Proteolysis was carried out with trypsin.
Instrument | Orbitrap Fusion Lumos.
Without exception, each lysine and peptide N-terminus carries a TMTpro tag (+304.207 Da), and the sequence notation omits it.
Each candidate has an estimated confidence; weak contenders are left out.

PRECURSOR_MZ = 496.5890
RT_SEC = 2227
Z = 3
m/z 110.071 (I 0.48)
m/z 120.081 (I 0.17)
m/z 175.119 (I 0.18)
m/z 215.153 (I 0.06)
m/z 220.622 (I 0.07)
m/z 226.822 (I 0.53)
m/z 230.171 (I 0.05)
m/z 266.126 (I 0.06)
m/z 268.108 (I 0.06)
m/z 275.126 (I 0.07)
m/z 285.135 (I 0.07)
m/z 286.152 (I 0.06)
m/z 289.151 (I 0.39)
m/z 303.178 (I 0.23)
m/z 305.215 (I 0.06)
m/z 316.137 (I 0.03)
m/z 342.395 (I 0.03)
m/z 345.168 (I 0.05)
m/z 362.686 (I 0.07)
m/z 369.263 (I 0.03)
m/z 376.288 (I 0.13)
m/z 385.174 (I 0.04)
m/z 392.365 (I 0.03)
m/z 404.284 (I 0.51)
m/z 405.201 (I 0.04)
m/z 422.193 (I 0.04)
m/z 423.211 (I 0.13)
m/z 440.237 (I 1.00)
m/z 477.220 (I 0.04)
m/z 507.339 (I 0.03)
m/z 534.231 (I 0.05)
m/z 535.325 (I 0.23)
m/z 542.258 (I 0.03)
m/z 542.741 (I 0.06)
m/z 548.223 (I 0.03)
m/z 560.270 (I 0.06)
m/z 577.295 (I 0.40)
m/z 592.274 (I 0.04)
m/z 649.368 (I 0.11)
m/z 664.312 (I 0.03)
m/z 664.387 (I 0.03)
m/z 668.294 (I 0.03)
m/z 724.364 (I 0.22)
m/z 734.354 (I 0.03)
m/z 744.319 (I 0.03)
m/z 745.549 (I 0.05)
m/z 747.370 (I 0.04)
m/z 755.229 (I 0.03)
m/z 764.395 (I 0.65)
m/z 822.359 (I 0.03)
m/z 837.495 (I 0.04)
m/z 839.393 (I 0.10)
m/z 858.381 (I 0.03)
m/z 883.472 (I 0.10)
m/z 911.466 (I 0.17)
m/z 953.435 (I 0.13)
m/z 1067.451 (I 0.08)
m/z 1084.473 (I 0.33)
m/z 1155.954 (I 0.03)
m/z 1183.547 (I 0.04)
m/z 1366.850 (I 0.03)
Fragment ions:
175.12	y1 +R
303.18	y2 +Q
440.24	y3 +H
220.62	y3^2
577.30	y4 +H
289.15	y4^2
724.36	y5 +F
362.69	y5^2
839.39	y6 +D
953.44	y7 +N
477.22	y7^2
1084.47	y8 +M
542.74	y8^2
404.28	b1 +V
535.33	b2 +M
649.37	b3 +N
764.40	b4 +D
911.47	b5 +F
286.15	y2-NH3
423.21	y3-NH3
560.27	y4-NH3
822.36	y6-NH3
1067.45	y8-NH3
534.23	y8-NH3^2
747.37	b4-NH3
376.29	a1
883.47	a5
266.13	internal-HQ
275.13	internal-HH
285.14	internal-FH
422.19	internal-FHH
110.07	immonium H
120.08	immonium F
305.22	cleaved tag
Best match: VMNDFHHQR
How sure: firm, 99%
Competing matches: none
Modified residues: only the fixed ones | Calculated mass: 1486.7424 Da | Precursor neutral mass: 1486.745 Da | Order taken from the database: none